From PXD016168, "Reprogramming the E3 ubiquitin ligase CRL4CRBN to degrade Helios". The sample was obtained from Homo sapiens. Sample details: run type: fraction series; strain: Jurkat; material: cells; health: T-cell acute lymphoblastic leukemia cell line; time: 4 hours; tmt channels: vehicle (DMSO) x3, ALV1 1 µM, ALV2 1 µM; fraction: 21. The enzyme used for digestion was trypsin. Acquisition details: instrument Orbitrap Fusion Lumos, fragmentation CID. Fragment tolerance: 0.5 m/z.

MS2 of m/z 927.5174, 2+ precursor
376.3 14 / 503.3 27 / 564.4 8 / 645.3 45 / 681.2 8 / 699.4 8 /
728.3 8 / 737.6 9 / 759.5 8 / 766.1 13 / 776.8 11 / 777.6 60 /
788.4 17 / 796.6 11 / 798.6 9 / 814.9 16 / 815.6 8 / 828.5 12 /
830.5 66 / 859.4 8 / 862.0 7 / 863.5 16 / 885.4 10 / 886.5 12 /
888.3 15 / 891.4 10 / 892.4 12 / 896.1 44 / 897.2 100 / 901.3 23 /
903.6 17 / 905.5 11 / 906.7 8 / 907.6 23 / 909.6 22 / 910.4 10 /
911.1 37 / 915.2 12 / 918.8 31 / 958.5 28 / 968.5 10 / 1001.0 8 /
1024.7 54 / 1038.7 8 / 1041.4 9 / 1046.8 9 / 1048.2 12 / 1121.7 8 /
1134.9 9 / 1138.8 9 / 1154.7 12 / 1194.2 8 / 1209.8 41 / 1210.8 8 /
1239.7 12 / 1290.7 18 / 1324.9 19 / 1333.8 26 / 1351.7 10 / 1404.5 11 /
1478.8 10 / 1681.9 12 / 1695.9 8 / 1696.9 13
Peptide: [TMT6plex]-GNEN[Deamidated]ANGAPAITLLIR (prob. 70%)
Fragment assignments:
b6 830.5
y10 1024.7
b4 645.3
y12 1209.8
p-H2O++ 918.8
b8 958.5
y13 1324.9
b11 1239.7
y11 1138.8
y6 728.3
b5-NH3 699.4
a7 859.4
y11-NH3 1121.7
y12 M+1 1210.8
b9-NH3 1038.7